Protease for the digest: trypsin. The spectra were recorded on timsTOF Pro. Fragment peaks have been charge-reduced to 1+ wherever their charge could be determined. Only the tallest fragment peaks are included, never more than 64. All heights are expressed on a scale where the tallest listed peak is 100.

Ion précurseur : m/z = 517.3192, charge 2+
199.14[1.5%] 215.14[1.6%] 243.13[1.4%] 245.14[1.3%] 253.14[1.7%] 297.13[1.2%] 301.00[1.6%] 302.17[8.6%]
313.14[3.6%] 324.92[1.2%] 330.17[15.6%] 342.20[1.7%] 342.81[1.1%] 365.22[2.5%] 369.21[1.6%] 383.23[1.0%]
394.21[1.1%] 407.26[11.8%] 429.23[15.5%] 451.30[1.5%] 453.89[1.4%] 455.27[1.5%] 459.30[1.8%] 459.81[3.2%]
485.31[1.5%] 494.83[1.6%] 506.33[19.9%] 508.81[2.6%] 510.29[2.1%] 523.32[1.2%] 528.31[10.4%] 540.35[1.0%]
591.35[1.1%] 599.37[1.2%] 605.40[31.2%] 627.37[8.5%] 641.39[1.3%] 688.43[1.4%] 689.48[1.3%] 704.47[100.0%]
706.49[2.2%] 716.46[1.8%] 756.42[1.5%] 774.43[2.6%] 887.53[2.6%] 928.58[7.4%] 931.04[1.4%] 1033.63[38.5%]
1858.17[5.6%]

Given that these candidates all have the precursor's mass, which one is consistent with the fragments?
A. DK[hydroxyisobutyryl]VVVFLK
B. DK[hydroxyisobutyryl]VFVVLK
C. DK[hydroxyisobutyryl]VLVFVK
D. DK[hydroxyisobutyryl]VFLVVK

Candidate A. A count of matched b and y ions gives 11 for A, 7 for B, 7 for C and 6 for D.

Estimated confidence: highly likely
Peak identities:
- 199.14: internal VV
- 302.17: a2
- 313.14: b2-NH3
- 330.17: b2
- 407.26: y3
- 429.23: b3
- 459.30: internal VVFL
- 459.81: y7²⁺
- 506.33: y4
- 508.81: parent-NH3²⁺
- 510.29: b4-H2O
- 528.31: b4
- 599.37: a5
- 605.40: y5
- 627.37: b5
- 704.47: y6
- 756.42: b6-H2O
- 774.43: b6
- 887.53: b7
- 1033.63: parent